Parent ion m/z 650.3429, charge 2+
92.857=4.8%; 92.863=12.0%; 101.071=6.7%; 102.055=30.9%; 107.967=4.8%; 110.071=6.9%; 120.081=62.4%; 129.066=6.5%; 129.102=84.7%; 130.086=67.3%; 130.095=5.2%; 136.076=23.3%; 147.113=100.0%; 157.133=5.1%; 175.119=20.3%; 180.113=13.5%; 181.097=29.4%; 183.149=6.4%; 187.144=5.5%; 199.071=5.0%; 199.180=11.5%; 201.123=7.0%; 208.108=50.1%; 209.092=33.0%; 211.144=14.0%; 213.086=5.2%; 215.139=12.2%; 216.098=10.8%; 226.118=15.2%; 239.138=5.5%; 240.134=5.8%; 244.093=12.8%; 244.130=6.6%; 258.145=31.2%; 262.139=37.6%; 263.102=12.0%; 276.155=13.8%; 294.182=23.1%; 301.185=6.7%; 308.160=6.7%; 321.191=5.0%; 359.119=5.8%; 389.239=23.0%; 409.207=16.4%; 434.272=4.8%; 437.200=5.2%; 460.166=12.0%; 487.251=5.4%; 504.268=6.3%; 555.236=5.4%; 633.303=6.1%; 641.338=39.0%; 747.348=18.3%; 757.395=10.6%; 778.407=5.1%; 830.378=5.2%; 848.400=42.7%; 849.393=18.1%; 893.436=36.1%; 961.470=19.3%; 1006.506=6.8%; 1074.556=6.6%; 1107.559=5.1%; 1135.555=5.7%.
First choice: QPILTNEDLEK
ID confidence: almost certain, 99%
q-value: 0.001
Source protein: Glutamate synthase [NADPH] large chain (LMG27198_20000, A0A9W6LRY4)
Protein positions: 588-598
Ions assigned: 147.113 (y1) | 276.155 (y2) | 389.239 (y3) | 504.268 (y4) | 633.303 (y5) | 747.348 (y6) | 848.400 (y7) | 961.470 (y8) | 1074.556 (y9) | 226.118 (b2) | 129.102 (y1-H2O) | 130.086 (y1-NH3) | 258.145 (y2-H2O) | 830.378 (y7-H2O) | 208.108 (b2-H2O) | 209.092 (b2-NH3) | 321.191 (b3-H2O) | 434.272 (b4-H2O) | 778.407 (b7-H2O) | 893.436 (b8-H2O) | 1006.506 (b9-H2O) | 1135.555 (b10-H2O) | 101.071 (a1) | 641.338 (prec-H2O++) | 183.149 (internal-PI-CO) | 187.144 (internal-LT-CO) | 211.144 (internal-PI) | 215.139 (internal-LT) | 216.098 (internal-TN) | 244.093 (internal-NE) | 359.119 (internal-NED) | 460.166 (internal-TNED) | 102.055 (immonium E)

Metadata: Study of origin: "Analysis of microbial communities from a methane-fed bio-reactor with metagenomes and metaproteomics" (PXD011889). Protein digestion was performed with trypsin. Spectra were acquired by HCD fragmentation; the instrument was Q Exactive Plus.